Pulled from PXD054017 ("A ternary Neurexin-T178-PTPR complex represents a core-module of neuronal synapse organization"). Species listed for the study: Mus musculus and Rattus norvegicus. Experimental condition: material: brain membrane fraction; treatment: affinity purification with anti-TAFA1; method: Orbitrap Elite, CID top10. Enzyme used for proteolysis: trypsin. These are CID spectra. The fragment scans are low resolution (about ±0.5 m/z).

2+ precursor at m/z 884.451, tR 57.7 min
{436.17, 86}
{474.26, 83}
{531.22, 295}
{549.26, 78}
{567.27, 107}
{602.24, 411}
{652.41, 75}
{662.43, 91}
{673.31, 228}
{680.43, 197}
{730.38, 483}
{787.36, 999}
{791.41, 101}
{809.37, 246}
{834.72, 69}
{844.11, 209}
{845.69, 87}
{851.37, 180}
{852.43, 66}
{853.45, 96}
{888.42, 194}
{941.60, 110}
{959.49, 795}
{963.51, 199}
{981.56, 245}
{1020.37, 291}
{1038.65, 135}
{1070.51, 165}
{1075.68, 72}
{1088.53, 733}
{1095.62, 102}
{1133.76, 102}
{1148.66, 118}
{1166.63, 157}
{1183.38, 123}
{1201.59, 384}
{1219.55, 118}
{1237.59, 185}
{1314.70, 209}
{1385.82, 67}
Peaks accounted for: 436.17: b5-H2O; 474.26: y6; 531.22: y7; 549.26: b6-H2O; 567.27: b6; 602.24: y8; 652.41: a7; 662.43: b7-H2O; 673.31: y9; 680.43: b7; 730.38: y10; 787.36: y11; 791.41: b8-H2O; 809.37: b8; 888.42: y12; 959.49: y13; 963.51: b10-H2O; 981.56: b10; 1038.65: b11; 1070.51: y14-H2O; 1088.53: y14; 1095.62: b12; 1148.66: b13-H2O; 1166.63: b13; 1201.59: y15; 1219.55: b14-H2O; 1237.59: b14; 1314.70: y16; 1385.82: y17
Possible sequences:
- GPDLALLEATGGAAGGGGAGR | near certain
Calculated mass: 1766.8911 Da
Explained intensity: 84%
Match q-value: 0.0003
Observed mass: 1766.887 Da